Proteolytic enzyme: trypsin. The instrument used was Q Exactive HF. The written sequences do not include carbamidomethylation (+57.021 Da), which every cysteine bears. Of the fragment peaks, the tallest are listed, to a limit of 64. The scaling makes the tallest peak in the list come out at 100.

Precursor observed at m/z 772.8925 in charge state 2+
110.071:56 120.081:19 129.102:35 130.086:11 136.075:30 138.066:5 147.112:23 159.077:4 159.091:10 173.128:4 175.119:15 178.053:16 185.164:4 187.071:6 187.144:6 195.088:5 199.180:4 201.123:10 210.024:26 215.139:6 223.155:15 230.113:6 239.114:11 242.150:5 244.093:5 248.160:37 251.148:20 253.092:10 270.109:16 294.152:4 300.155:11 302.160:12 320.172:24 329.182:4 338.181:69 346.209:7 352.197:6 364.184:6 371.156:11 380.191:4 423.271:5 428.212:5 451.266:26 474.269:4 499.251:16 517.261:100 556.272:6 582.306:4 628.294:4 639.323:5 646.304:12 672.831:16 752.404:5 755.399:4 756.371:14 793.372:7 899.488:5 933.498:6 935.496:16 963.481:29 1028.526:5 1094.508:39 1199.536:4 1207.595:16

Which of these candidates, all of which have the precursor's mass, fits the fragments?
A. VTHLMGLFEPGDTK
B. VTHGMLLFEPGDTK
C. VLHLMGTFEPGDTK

Candidate A: VTHLMGLFEPGDTK.

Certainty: 0.99
Fragment matches:
- imm. H, 110.071
- imm. F, 120.081
- y1-H2O, 129.102
- y1-NH3, 130.086
- y1, 147.112
- a2, 173.128
- b2, 201.123
- internal HL-CO, 223.155
- internal TH, 239.114
- y2, 248.160
- internal HL, 251.148
- internal PGD, 270.109
- b3-H2O, 320.172
- b3, 338.181
- internal THL, 352.197
- internal PGDT, 371.156
- a4, 423.271
- b4, 451.266
- y5-H2O, 499.251
- y5, 517.261
- b5, 582.306
- y6-H2O, 628.294
- b6, 639.323
- y6, 646.304
- y12^2, 672.831
- b7, 752.404
- y7, 793.372
- b8, 899.488
- y9, 963.481
- b9, 1028.526
- y10, 1094.508
- y11, 1207.595